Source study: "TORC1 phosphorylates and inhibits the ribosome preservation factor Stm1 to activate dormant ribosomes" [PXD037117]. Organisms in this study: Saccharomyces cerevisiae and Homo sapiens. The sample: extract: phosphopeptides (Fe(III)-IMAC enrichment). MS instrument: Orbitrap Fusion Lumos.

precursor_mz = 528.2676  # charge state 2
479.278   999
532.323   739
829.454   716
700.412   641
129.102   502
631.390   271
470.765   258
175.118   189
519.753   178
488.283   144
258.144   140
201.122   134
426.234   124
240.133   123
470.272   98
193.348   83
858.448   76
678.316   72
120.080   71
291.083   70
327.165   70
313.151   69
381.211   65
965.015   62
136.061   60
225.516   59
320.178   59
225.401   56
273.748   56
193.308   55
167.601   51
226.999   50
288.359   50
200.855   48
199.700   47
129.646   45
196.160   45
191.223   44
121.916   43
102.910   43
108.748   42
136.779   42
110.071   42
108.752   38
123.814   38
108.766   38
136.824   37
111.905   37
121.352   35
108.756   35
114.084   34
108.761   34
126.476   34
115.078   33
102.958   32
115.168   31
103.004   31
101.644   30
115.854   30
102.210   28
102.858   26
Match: KES[Phospho]VPFLR
Match confidence: 0.99
Other candidates: none
Mods: phosphorylation on S3 | Formula: C45H75N12O15P | Monoisotopic mass: 1054.5212 Da | Mass error: -0.6 ppm | Share of listed intensity explained: 57% | Backbone bonds with an ion: 4 of 7
Annotated peaks:
479.278   999 [p-H3PO4^2]
532.323   739 [y4]
829.454   716 [y7-H3PO4]
700.412   641 [y6-H3PO4]
129.102   502 [unknown]
631.390   271 [y5]
470.765   258 [unknown]
175.118   189 [y1]
519.753   178 [p-NH3^2]
488.283   144 [unknown]
258.144   140 [b2]
201.122   134 [unknown]
426.234   124 [b4-H3PO4]
240.133   123 [b2-H2O]
470.272   98 [unknown]
193.348   83 [unknown]
858.448   76 [unknown]
678.316   72 [unknown]
120.080   71 [immonium F]
291.083   70 [unknown]
327.165   70 [b3-H3PO4]
313.151   69 [unknown]
381.211   65 [unknown]
965.015   62 [unknown]
136.061   60 [unknown]
225.516   59 [unknown]
320.178   59 [unknown]
225.401   56 [unknown]
273.748   56 [unknown]
193.308   55 [unknown]
167.601   51 [unknown]
226.999   50 [unknown]
288.359   50 [unknown]
200.855   48 [unknown]
199.700   47 [unknown]
129.646   45 [unknown]
196.160   45 [unknown]
191.223   44 [unknown]
121.916   43 [unknown]
102.910   43 [unknown]
108.748   42 [unknown]
136.779   42 [unknown]
110.071   42 [unknown]
108.752   38 [unknown]
123.814   38 [unknown]
108.766   38 [unknown]
136.824   37 [unknown]
111.905   37 [unknown]
121.352   35 [unknown]
108.756   35 [unknown]
114.084   34 [unknown]
108.761   34 [unknown]
126.476   34 [unknown]
115.078   33 [unknown]
102.958   32 [unknown]
115.168   31 [unknown]
103.004   31 [unknown]
101.644   30 [unknown]
115.854   30 [unknown]
102.210   28 [unknown]
102.858   26 [unknown]